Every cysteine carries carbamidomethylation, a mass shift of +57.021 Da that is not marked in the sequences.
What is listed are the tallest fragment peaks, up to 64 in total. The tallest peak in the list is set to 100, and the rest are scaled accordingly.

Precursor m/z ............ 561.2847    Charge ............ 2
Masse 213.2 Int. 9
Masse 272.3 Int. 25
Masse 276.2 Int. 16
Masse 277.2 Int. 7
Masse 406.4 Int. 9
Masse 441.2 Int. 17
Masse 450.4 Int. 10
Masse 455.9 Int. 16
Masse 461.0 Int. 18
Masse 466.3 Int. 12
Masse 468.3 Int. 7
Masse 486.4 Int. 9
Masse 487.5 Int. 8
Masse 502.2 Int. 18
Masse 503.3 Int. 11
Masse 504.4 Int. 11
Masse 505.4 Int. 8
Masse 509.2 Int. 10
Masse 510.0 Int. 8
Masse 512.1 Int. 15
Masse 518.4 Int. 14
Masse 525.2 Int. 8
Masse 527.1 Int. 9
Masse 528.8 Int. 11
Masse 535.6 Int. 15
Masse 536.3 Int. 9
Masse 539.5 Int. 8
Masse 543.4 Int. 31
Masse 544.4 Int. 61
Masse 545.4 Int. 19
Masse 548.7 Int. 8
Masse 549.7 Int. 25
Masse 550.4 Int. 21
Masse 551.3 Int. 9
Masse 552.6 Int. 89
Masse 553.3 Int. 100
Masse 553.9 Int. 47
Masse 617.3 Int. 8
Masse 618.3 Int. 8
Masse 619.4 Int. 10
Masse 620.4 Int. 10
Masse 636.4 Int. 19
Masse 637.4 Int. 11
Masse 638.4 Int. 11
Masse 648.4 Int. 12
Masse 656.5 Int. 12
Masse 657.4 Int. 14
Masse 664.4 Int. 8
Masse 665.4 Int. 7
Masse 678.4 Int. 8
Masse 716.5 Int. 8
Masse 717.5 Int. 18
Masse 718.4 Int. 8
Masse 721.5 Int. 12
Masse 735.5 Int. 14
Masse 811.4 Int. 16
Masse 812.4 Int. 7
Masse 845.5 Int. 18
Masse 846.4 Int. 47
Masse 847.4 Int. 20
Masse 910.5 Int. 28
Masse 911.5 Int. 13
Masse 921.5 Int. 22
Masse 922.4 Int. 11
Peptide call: TVGEVGLGSM[+15.9949]R
Reliability: near certain, 99%
Other candidates: none
PTMs: oxidation on M10
Precursor mass error: +0.2 ppm
Observed mass: 1120.555 Da
Stretches of unproven order: T1-V2, G3-E4, G8-R11
Ions assigned:
y4	466.3
y6	636.4
y7	735.5
y9	921.5
b5	486.4
b6	543.4
b7	656.5
y6-NH3	619.4
y7-H2O	717.5
b5-H2O	468.3
b6-H2O	525.2
parent-H2O(2+)	552.6
y7-H2O+i	718.4
y9+i	922.4

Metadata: Source species: Magallana gigas. The sample: material: gill mitochondria; extract: phosphoprotein-enriched mitochondrial proteins. Protease: trypsin. Fragments were measured at unit resolution, so match them within 0.5 m/z.